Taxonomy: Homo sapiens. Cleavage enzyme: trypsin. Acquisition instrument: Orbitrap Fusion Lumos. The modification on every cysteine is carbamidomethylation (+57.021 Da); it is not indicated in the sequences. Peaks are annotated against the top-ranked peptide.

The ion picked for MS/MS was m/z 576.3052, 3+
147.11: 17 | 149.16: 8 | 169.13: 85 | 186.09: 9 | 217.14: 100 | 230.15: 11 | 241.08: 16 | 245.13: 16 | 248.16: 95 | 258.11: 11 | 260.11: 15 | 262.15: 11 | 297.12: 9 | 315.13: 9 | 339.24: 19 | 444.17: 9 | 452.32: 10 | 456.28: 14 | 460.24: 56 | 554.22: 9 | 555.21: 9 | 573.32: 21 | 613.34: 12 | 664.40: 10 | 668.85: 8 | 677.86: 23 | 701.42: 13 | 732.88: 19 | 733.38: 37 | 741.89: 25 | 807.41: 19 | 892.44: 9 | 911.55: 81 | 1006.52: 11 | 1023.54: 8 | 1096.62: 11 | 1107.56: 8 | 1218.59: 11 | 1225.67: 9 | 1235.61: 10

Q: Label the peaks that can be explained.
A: 147.11 = y1, 186.09 = int(GQ), 217.14 = a2, 230.15 = y2-H2O, 245.13 = b2, 248.16 = y2, 258.11 = int(QE), 260.11 = int(MQ), 297.12 = int(EGQ-H2O), 315.13 = int(EGQ), 339.24 = int(PLK), 444.17 = int(QEEG), 452.32 = int(PLKL), 456.28 = y8++, 460.24 = y4, 573.32 = y5, 613.34 = y11++, 664.40 = int(PLKLPD), 668.85 = y12-H2O++, 677.86 = y12++, 701.42 = y6, 732.88 = y13-H2O++, 733.38 = y13-NH3++, 741.89 = y13++, 807.41 = y14++, 911.55 = y8, 1096.62 = y10, 1225.67 = y11

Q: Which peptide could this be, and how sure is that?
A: IMQEEGQPLKLPDTK - 0.99

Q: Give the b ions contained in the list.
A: b2.

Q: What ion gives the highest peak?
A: The ion a2 gives the peak at m/z 217.14; it corresponds to the first 2 residues (IM), charge 1+, minus CO.

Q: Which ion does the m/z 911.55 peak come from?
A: At m/z 911.55 the ion is y8, which denotes the last 8 residues (PLKLPDTK), charge 1+.

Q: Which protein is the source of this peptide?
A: PAT complex subunit CCDC47 (CCDC47, Q96A33), residues 342 to 356.